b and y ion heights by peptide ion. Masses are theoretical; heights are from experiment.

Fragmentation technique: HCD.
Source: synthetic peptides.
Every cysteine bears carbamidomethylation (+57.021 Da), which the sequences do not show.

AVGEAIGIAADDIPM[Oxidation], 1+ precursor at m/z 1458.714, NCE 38
263.11 : 1000 (y2), 357.18 : 340 (b4), 428.21 : 335 (b5), 171.11 : 256 (b2), 166.05 : 252 (y1), 228.13 : 141 (b3), 598.32 : 120 (b7), 541.30 : 93 (b6), 376.19 : 40 (y3)

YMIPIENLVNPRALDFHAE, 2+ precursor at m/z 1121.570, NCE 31
295.11 : 1000 (b2), 917.98 : 722 (y16++), 1834.94 : 493 (y16), 1055.53 : 395 (y9), 1169.57 : 386 (y10), 356.16 : 282 (y3), 1268.64 : 268 (y11), 503.22 : 235 (y4), 974.52 : 220 (y17++), 1739.91 : 151 (b15)
1624.81 : 149 (y14), 1495.77 : 141 (y13), 1381.72 : 107 (y12), 408.20 : 88 (b3), 812.91 : 85 (y14++), 618.25 : 73 (y5), 748.39 : 64 (y13++)

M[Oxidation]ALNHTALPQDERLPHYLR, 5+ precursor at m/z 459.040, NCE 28
475.25 : 1000 (y11+++), 361.87 : 655 (y8+++), 712.38 : 469 (y11++), 451.27 : 303 (y3), 599.82 : 186 (y9++), 663.85 : 145 (y10++), 542.31 : 141 (y8++), 288.20 : 100 (y2), 512.95 : 85 (y12+++), 175.12 : 68 (y1)
804.44 : 53 (y13++), 536.63 : 51 (y13+++), 570.31 : 47 (y14+++), 768.92 : 37 (y12++), 588.33 : 34 (y4), 536.27 : 31 (b14+++), 685.38 : 29 (y5), 477.79 : 26 (y7++), 616.00 : 25 (y15+++), 219.08 : 24 (b2)
868.43 : 21 (b8), 614.31 : 18 (b16+++), 343.19 : 17 (y5++), 292.14 : 15 (b5++)

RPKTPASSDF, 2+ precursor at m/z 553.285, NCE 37
166.09 : 1000 (y1), 470.75 : 831 (b9++), 281.11 : 650 (y2), 940.48 : 565 (b9), 651.39 : 561 (b6), 483.30 : 374 (b4), 738.43 : 319 (b7), 254.16 : 266 (b2), 825.46 : 264 (b8), 326.20 : 212 (b6++)
382.26 : 177 (b3), 369.72 : 171 (b7++), 413.23 : 163 (b8++), 623.27 : 142 (y6), 290.68 : 78 (b5++), 368.15 : 75 (y3), 580.36 : 32 (b5)

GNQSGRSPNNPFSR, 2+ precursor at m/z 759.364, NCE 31
1012.46 : 1000 (b10), 506.27 : 962 (y4), 918.44 : 953 (y8), 831.41 : 937 (y7), 175.12 : 783 (y1), 600.28 : 477 (b6), 1343.61 : 361 (b13), 687.32 : 274 (b7), 898.41 : 234 (b9), 620.32 : 226 (y5)
262.15 : 196 (y2), 300.13 : 194 (b3), 672.31 : 107 (b13++), 1256.58 : 91 (b12), 172.07 : 91 (b2), 555.26 : 81 (b11++), 628.79 : 78 (b12++), 387.16 : 77 (b4), 566.29 : 63 (y10++), 609.80 : 62 (y11++)

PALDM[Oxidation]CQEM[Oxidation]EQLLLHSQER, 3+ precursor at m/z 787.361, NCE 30
656.31 : 1000 (y5), 769.40 : 961 (y6), 169.10 : 721 (b2), 882.48 : 629 (y7), 519.25 : 425 (y4), 995.56 : 316 (y8), 328.66 : 265 (y5++), 397.21 : 245 (b4), 175.12 : 205 (y1), 1096.49 : 196 (y17++)
961.38 : 191 (b8), 908.92 : 188 (y14++), 1039.95 : 174 (y16++), 282.18 : 103 (b3), 764.87 : 79 (y12++), 832.33 : 78 (b7), 700.35 : 69 (y11++), 1252.66 : 63 (y10), 432.22 : 55 (y3), 385.20 : 53 (y6++)
441.74 : 51 (y7++)

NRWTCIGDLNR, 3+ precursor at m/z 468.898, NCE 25
574.29 : 1000 (y5), 718.31 : 420 (b5), 687.38 : 201 (y6), 402.25 : 168 (y3), 517.27 : 155 (y4), 558.28 : 134 (b4), 359.66 : 62 (b5++), 289.16 : 44 (y2), 831.39 : 34 (b6), 457.23 : 33 (b3)
847.41 : 32 (y7), 344.19 : 28 (y6++), 271.15 : 24 (b2), 175.12 : 20 (y1), 424.21 : 16 (y7++), 279.64 : 15 (b4++), 444.71 : 14 (b7++), 287.65 : 13 (y5++), 1003.44 : 13 (b8), 416.20 : 12 (b6++)
645.82 : 11 (y10++), 259.14 : 10 (y4++), 888.41 : 8 (b7), 201.63 : 6 (y3++), 229.12 : 6 (b3++), 474.73 : 5 (y8++), 502.22 : 3 (b8++)

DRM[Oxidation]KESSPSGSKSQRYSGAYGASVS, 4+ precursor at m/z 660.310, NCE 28
812.04 : 1000 (b23+++), 783.03 : 530 (b22+++), 274.14 : 231 (b4++), 759.35 : 224 (b21+++), 106.05 : 163 (y1), 740.69 : 131 (y22+++), 1046.48 : 130 (y21++), 839.40 : 130 (b15++), 740.34 : 126 (b20+++), 205.12 : 112 (y2)
685.99 : 105 (b19+++), 774.38 : 63 (y15++), 654.31 : 60 (y7), 845.06 : 59 (b24+++), 1028.48 : 51 (b19++), 653.81 : 25 (b12++), 623.30 : 20 (y12++), 654.98 : 18 (y20+++), 559.27 : 17 (y11++), 676.31 : 13 (b5)
763.34 : 13 (b6), 425.69 : 13 (b7++), 292.15 : 12 (y3), 547.27 : 11 (b4), 894.93 : 11 (y18++), 517.73 : 10 (b9++), 614.29 : 10 (b16+++), 583.27 : 10 (y6), 1174.04 : 9 (b22++), 474.22 : 7 (b8++)

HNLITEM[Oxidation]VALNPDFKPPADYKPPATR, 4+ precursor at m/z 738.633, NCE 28
850.44 : 1000 (y15++), 541.31 : 680 (y5), 606.82 : 634 (y11++), 513.26 : 554 (b9++), 477.74 : 455 (b8++), 428.21 : 408 (b7++), 907.47 : 402 (y16++), 567.30 : 390 (y15+++), 855.40 : 357 (b7), 1025.51 : 332 (b9)
1212.64 : 284 (y11), 605.31 : 237 (y16+++), 271.16 : 222 (y5++), 416.74 : 212 (y7++), 964.01 : 201 (y17++), 954.47 : 200 (b8), 744.40 : 139 (y13++), 708.37 : 132 (b6), 252.11 : 122 (b2), 1138.59 : 105 (b10)
801.92 : 91 (y14++), 999.53 : 88 (y18++), 365.19 : 86 (b3), 670.87 : 84 (y12++), 832.47 : 82 (y7), 1252.64 : 82 (b11), 643.01 : 79 (y17+++), 569.80 : 70 (b10++), 666.69 : 67 (y18+++), 579.32 : 60 (b5)
1060.53 : 60 (b19++), 276.17 : 59 (y2), 444.26 : 58 (y4), 175.12 : 43 (y1), 825.42 : 39 (y22+++), 947.49 : 35 (y8), 1049.06 : 34 (y19++), 1115.58 : 34 (y10), 335.21 : 33 (y6++), 626.82 : 27 (b11++)
926.47 : 27 (b25+++), 863.11 : 26 (y23+++), 900.81 : 26 (y24+++), 558.30 : 23 (y10++), 354.69 : 23 (b6++), 1254.63 : 22 (b22++), 669.40 : 21 (y6), 1142.06 : 19 (b20++), 938.82 : 19 (y25+++), 699.71 : 16 (y19+++)
534.95 : 14 (y14+++), 496.61 : 13 (y13+++), 404.88 : 11 (y11+++)

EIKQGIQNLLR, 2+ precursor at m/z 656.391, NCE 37
813.49 : 1000 (y7), 941.55 : 784 (y8), 643.39 : 250 (y5), 175.12 : 225 (y1), 1069.65 : 224 (y9), 535.33 : 189 (y9++), 756.47 : 126 (y6), 515.33 : 119 (y4), 288.20 : 64 (y2), 499.29 : 62 (b4)
401.29 : 56 (y3), 243.13 : 27 (b2), 371.23 : 14 (b3), 591.87 : 11 (y10++), 471.28 : 9 (y8++), 556.31 : 9 (b5), 911.49 : 4 (b8), 1182.73 : 3 (y10)

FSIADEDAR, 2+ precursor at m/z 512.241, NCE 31
676.29 : 1000 (y6), 789.37 : 474 (y7), 605.25 : 422 (y5), 246.16 : 387 (y2), 876.41 : 365 (y8), 235.11 : 242 (b2), 490.23 : 173 (y4), 361.18 : 53 (y3), 175.12 : 47 (y1), 395.19 : 43 (y7++)
348.19 : 22 (b3)

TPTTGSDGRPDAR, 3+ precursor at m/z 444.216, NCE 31
566.77 : 1000 (y11++), 246.16 : 759 (y2), 516.25 : 634 (y10++), 336.18 : 569 (y6++), 465.72 : 364 (y9++), 199.11 : 236 (b2), 615.30 : 209 (y12++), 458.24 : 59 (y4), 437.21 : 52 (b9++), 437.21 : 52 (y8++)
181.10 : 37 (y3++), 175.12 : 29 (y1), 300.16 : 27 (b3), 545.26 : 25 (b6), 660.28 : 19 (b7), 229.62 : 17 (y4++), 401.20 : 17 (b4)